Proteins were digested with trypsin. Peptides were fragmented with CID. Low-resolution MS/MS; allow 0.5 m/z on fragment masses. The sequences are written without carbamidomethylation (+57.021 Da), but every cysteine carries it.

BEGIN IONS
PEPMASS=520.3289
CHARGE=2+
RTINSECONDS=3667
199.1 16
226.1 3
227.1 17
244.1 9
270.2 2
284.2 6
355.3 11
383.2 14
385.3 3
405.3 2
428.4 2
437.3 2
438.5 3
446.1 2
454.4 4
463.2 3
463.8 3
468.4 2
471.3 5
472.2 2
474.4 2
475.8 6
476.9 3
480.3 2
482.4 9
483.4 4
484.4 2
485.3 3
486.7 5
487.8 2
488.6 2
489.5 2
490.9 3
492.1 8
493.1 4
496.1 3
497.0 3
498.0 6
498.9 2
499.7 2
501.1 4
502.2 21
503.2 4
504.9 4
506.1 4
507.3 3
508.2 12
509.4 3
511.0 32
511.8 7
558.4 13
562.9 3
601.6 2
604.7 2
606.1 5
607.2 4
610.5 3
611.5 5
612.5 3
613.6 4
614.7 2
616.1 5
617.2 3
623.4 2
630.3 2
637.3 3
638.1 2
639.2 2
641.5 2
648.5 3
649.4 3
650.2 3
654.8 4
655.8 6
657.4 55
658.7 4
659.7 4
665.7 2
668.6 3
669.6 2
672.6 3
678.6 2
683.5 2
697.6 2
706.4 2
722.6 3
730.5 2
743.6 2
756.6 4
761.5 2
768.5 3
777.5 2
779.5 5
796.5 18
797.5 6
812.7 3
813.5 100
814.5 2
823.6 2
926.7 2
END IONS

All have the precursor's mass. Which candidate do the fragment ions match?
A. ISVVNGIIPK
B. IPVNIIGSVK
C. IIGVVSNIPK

The answer is IIGVVSNIPK, option C.

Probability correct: 0.99
Annotation: 813.5 y8, 657.4 y6, 511.0 prec-H2O 2+, 796.5 b8, 227.1 b2 or y2-NH3, 199.1 a2, 383.2 b4, 558.4 y5, 355.3 a4, 244.1 y2, 482.4 b5, 797.5 b8 isotope, 284.2 b3, 779.5 b8-NH3, 471.3 y4, 756.6 y7, 226.1 y2-H2O, 472.2 y4 isotope, 814.5 y8 isotope